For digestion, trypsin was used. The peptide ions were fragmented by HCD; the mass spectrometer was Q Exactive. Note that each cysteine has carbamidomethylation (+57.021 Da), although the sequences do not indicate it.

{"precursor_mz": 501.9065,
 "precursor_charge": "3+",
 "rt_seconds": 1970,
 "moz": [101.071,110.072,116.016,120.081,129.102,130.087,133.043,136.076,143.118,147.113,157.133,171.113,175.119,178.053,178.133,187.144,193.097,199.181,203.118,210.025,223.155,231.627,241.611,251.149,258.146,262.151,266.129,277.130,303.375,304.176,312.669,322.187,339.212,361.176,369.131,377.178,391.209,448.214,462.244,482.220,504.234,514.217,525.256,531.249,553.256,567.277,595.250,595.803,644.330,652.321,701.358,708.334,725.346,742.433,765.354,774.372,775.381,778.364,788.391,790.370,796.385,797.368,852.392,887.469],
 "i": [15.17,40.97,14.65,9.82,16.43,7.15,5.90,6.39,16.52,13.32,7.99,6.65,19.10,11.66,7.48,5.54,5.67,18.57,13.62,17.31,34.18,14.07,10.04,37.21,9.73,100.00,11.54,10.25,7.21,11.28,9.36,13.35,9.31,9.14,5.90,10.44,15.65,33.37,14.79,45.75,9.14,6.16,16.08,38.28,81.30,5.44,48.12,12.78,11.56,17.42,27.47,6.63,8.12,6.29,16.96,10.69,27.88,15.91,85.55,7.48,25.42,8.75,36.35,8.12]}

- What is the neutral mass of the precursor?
  Mass (neutral) 1502.698 Da, computed as (m/z − 1.00728) × 3.

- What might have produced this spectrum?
  HIACAVSGLM[+15.9949]ADSR
Confidence: 99%

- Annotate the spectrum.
  y_1 = 175.119 | y_2 = 262.151 | y_3 = 377.178 | y_4 = 448.214 | y_5 = 595.250 | y_6 = 708.334 | y_7 = 765.354 | y_8 = 852.392 | b_2 = 251.149 | b_3 = 322.187 | b_4 = 482.220 | b_4^2+ = 241.611 | b_5 = 553.256 | b_5^2+ = 277.130 | b_6 = 652.321 | b_8 = 796.385 | y_5-64 = 531.249 | y_7-64 = 701.358 | y_8-64 = 788.391 | b_3-18 = 304.176 | b_7-18^2+ = 361.176 | b_8-18 = 778.364 | a_2 = 223.155 | a_5 = 525.256 | AV-28 internal = 143.118 | AV internal = 171.113 | AVS internal = 258.146 | imm H = 110.072 | imm C(cam) = 133.043

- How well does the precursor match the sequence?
  We calculate m/z 501.9063, so the error is +0.5 ppm.

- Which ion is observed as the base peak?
  The m/z 262.151 peak is y_2, meaning the last 2 residues (SR), charge 1+.

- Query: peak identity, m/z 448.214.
  mz=448.214; ion=y_4; description=the last 4 residues (ADSR), charge 1+